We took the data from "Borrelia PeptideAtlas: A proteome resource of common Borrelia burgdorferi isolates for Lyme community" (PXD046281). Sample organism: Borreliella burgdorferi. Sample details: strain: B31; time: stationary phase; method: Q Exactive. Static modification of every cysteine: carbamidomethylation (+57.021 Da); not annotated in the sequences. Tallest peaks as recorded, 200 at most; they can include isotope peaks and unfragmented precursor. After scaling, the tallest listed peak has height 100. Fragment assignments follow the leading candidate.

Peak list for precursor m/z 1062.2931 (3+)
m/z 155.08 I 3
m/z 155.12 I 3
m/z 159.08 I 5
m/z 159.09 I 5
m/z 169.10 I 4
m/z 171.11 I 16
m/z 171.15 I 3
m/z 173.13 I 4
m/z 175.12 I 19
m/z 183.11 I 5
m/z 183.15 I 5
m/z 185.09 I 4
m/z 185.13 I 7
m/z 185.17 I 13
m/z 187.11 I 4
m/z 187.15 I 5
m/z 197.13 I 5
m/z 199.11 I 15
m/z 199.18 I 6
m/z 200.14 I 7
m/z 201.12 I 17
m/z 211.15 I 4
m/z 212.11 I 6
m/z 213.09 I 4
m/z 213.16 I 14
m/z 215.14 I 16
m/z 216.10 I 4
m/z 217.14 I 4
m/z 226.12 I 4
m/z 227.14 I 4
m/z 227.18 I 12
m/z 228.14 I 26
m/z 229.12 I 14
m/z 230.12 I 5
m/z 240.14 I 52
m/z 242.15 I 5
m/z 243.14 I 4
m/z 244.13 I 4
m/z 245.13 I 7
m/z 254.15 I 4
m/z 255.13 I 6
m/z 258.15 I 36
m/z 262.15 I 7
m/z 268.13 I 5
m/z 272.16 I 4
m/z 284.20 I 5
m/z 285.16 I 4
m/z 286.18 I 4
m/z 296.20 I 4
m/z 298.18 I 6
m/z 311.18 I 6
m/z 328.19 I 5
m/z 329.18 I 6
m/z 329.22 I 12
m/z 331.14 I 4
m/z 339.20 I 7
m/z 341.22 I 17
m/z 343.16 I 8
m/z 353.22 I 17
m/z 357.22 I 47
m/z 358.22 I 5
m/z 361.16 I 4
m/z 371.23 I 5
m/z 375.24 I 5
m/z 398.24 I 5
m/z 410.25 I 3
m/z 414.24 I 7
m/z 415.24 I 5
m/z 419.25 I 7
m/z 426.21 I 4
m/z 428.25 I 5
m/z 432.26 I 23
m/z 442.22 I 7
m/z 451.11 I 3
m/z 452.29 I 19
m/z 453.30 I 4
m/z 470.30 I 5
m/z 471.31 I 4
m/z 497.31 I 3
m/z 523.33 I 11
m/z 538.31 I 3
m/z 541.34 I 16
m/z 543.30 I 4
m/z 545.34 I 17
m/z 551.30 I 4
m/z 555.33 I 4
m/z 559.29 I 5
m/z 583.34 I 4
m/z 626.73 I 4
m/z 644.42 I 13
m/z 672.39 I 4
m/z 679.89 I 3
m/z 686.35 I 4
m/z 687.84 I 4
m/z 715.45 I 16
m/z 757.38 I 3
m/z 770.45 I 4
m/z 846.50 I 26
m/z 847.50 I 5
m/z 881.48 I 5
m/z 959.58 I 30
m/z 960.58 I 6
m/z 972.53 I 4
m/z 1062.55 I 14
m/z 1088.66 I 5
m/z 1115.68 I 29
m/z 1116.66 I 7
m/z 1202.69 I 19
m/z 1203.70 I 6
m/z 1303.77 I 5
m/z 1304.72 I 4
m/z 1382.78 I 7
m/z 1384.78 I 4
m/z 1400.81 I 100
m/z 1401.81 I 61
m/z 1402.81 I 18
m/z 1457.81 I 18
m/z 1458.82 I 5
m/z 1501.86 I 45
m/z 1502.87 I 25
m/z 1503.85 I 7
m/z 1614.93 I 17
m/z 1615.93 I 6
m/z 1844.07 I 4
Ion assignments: no assignments
Rank 1: unassigned